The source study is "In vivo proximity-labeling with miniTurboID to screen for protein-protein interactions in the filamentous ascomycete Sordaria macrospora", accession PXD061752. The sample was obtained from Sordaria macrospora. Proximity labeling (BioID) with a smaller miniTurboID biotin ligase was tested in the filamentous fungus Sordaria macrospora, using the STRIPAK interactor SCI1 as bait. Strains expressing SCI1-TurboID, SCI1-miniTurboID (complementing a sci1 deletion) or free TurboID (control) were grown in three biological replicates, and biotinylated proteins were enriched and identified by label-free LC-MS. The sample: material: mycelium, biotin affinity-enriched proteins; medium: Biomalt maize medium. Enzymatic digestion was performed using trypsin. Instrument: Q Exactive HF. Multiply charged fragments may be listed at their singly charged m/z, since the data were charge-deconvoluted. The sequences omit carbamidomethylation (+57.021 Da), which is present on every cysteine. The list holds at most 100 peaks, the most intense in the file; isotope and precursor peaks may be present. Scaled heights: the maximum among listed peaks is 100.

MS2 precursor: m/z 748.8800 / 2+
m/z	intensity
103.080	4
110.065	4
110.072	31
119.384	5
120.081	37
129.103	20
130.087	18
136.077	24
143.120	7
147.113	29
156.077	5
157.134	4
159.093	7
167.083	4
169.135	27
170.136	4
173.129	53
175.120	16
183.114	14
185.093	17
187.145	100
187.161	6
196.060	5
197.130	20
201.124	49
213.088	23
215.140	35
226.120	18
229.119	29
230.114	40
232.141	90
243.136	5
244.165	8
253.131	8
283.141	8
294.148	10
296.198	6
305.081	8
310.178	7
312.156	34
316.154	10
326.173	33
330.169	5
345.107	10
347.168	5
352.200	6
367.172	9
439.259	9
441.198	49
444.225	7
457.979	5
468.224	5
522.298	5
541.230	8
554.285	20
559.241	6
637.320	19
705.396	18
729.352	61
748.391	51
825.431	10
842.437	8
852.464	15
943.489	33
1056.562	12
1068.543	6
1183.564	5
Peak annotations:
175.120: y1 +R
232.141: y2 +G
347.168: y3 +N[Deamidated]
444.225: y4 +P
729.352: y7 +PTS
842.437: y8 +L
943.489: y9 +T
1056.562: y10 +I
213.088: b2 +DP
312.156: b3 +V
441.198: b4 +E
554.285: b5 +I
294.148: b3-18
637.320: b6-18
185.093: a2
326.173: int PVE
439.259: int PVEI
Proposed peptide: DPVEITLPTSPN[Deamidated]GR (firm, 99%)
Chemical formula: C64H105N17O24; Matched intensity: 35%; Protein: Senescence domain-containing protein (SMACR_00747, A0A8S8ZV82); Protein positions: 232-245